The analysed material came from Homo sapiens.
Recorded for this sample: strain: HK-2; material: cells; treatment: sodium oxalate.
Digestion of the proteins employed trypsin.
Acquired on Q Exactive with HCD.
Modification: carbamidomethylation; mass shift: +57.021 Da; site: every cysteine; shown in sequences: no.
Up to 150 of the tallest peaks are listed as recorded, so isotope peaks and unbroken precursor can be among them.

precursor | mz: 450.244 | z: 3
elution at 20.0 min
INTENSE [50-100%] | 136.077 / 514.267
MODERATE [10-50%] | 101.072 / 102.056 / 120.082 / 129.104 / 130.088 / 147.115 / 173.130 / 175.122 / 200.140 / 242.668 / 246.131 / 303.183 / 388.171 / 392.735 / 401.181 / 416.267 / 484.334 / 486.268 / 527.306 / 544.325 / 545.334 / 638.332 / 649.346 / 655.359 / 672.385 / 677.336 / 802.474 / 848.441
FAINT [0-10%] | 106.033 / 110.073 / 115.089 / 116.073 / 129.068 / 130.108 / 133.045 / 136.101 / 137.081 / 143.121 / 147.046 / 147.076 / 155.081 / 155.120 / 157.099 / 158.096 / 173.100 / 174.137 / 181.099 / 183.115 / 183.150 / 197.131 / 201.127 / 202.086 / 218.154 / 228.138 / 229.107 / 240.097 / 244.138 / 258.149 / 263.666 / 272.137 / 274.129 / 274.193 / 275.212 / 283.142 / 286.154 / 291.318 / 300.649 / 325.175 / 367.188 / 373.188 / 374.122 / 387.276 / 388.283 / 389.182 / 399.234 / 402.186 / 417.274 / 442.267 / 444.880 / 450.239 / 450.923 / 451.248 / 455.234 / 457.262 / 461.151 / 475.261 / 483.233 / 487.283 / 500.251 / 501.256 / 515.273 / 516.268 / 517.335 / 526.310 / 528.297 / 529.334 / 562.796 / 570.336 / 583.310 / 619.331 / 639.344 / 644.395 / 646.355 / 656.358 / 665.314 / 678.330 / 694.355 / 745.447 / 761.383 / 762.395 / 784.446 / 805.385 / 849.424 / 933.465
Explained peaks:
175.122: y1 +R
303.183: y2 +Q
416.267: y3 +L
544.325: y4 +Q
672.385: y5 +Q
272.137: b2 +DR
401.181: b3 +E
514.267: b4 +L
677.336: b5 +Y
805.385: b6 +Q
933.465: b7 +Q
158.096: y1-NH3
286.154: y2-NH3
399.234: y3-NH3
527.306: y4-NH3
655.359: y5-NH3
244.138: a2
373.188: a3
450.239: parent^3+
101.072: imm(Q)
102.056: imm(E)
136.077: imm(Y)
137.081: imm(Y) isotope
402.186: b3 isotope
417.274: y3 isotope
515.273: b4 isotope
656.358: y5-NH3 isotope
Top candidate: DRELYQQLQR
Estimated probability: 99%
Alternative assignments: none
Chemical formula: C57H93N19O19 | Monoisotopic mass: 1347.6895 Da | Share of listed intensity explained: 44% | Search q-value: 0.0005 | Protein: Plectin (PLEC, Q15149) | Protein's organism: Homo sapiens | Neutral mass: 1347.710 Da | Termini: one end was not made by the enzyme